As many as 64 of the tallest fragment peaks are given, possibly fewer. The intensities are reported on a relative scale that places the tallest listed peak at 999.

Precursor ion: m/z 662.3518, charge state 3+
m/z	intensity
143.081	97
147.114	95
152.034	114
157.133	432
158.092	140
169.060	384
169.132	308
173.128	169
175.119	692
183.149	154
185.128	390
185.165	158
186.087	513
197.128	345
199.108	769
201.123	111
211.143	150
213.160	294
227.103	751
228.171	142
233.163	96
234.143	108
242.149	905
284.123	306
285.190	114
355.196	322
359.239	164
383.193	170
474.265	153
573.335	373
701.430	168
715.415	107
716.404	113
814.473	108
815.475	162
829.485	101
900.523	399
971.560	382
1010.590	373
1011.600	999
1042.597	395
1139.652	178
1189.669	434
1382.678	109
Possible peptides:
- AAPEGVEAAFAAAQKVDLAR (99%)
PTMs: none
Molecular formula: C87H141N25O28
Bond coverage: 11 of 19
Measured neutral mass: 1984.034 Da
Fragment assignments: 175.119 y1 | 359.239 y3 | 474.265 y4 | 573.335 y5 | 701.430 y6 | 829.485 y7 | 900.523 y8 | 971.560 y9 | 1042.597 y10 | 1189.669 y11 | 143.081 b2 | 158.092 y1-17 | 284.123 internal-PEG | 383.193 internal-PEGV

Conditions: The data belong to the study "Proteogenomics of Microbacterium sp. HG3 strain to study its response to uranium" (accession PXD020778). Sample species: Microbacterium sp. Protein cleavage by trypsin. The spectra were recorded on Q Exactive HF.